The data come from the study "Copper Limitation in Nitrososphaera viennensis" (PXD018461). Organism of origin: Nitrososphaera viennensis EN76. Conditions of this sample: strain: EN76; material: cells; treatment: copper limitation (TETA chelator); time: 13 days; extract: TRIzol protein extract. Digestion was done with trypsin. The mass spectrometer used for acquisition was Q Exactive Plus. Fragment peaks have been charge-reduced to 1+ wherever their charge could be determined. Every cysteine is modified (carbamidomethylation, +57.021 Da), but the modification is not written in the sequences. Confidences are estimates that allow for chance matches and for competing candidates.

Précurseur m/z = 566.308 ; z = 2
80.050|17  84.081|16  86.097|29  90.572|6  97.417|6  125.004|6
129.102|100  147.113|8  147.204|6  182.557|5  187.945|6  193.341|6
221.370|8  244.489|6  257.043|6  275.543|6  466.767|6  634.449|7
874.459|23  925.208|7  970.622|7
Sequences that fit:
  KEAIM(+15.99)PALDK - weak, 60%
Neutral mass: 1130.601 Da
Marked peaks:
y1-H2O 129.102
L/I immonium 86.097
y8 874.459
K-NH3 immonium 84.081
y1 147.113